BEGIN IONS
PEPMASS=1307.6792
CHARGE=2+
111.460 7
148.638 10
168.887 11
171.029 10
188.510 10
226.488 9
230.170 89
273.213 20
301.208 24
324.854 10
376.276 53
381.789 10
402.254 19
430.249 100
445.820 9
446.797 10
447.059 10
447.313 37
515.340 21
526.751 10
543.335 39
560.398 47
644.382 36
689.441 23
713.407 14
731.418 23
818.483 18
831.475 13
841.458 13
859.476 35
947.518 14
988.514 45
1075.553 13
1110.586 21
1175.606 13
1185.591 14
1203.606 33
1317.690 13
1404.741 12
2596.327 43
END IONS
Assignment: [TMT6plex]-AELTSQESQISTYEEELAK[TMT6plex]
Certainty: 0.99
Precursor mass error: +0.4 ppm; Explained intensity: 81%; Bonds covered: 16 of 18; Protein: Epidermal growth factor receptor substrate 15 (EPS15, A0A8C0N0M0); Residues: 468-486; Precursor neutral mass: 2613.344 Da
Peak identities:
230.170 intact tag
273.213 a1
301.208 b1
376.276 y1
402.254 a2
430.249 b2
447.313 y2
515.340 a3
543.335 b3
560.398 y3
644.382 b4
689.441 y4
713.407 b5-H2O
731.418 b5
818.483 y5
831.475 a6
841.458 b6-H2O
859.476 b6
947.518 y6
988.514 b7
1075.553 b8
1110.586 y7
1175.606 a9
1185.591 b9-H2O
1203.606 b9

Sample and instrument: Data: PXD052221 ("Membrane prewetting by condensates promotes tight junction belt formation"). Biological source: Canis lupus familiaris. The sample: strain: MDCK-II. Proteolysis: trypsin. MS instrument: Orbitrap Fusion Lumos.